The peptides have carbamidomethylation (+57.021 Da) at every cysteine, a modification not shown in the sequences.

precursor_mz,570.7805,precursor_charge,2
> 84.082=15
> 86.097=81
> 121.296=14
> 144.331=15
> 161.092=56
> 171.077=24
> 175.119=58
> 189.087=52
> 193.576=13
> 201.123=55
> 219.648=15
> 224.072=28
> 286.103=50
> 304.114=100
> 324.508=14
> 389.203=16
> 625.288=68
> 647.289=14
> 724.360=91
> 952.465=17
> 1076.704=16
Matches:
* TSDIVTGYER (confidence 99%)
Mods: none
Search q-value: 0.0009
Source protein: T-complex protein 1 subunit theta (SMACR_01988, A0A8S8ZQT0)
Protein's organism: Sordaria macrospora
Neutral mass: 1139.546 Da
Fragment ions: 175.119: y1; 625.288: y5; 724.360: y6; 952.465: y8; 189.087: b2; 304.114: b3; 171.077: b2-H2O; 286.103: b3-H2O; 161.092: a2; 201.123: int. VT; 86.097: imm(L/I)

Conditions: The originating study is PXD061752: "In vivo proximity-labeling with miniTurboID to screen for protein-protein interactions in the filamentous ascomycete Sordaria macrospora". Origin (species): Sordaria macrospora. Sample details: material: mycelium, biotin affinity-enriched proteins; medium: Biomalt maize medium. Proteins were digested with trypsin. The instrument used was Q Exactive HF. Peaks come from MaxQuant's processed lists, in which most multiply charged fragments are given as 1+.